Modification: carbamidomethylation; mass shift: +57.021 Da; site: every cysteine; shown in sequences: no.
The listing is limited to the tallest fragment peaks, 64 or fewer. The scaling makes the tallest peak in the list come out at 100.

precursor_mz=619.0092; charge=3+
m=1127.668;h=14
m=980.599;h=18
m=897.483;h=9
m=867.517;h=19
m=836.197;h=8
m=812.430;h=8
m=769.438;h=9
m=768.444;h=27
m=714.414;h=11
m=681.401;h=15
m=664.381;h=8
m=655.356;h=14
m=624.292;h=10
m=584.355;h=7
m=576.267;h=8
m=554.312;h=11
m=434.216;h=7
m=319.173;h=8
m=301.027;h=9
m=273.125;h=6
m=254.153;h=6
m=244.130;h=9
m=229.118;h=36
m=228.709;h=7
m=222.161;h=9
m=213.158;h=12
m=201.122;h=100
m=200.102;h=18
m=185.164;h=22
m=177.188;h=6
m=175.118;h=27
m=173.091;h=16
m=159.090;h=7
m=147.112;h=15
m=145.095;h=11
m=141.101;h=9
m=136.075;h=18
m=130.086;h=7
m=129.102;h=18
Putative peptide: DLAQTAQFLVITHNKR
How sure: 99%
Not ruled out: nothing close
PTMs: none; Monoisotopic mass: 1854.0112 Da; Mass error: -2.9 ppm; Explained intensity: 63%; Bond coverage: 9 of 15; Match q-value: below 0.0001; Taxon: Nitrospira moscoviensis; Measured neutral mass: 1854.006 Da; Order not fixed by the main ion series: D1-L2, A3-Q4, T5-Q7, H13-K15
Fragment assignments:
145.095 internal-TA-CO
173.091 internal-TA
175.118 y1
185.164 internal-LV-CO
200.102 internal-AQ
201.122 a2
213.158 internal-LV
229.118 b2
554.312 y4
655.356 y5
714.414 y12++
768.444 y6
769.438 y13-H2O++
867.517 y7
980.599 y8
1127.668 y9

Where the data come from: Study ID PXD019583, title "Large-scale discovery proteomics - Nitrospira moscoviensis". The origin of the sample is Nitrospira moscoviensis. Sample details: run type: fraction series; strain: M-1; genome: NZ_CP011801.1; material: cells; medium: NOB mineral salts medium with nitrite; setting: membrane bioreactor, steady state; extract: soluble protein fraction, high pH reversed-phase fractionated; fraction: high pH fraction 8. Proteins were cut into peptides with trypsin. Measurements were performed with Q Exactive as the instrument.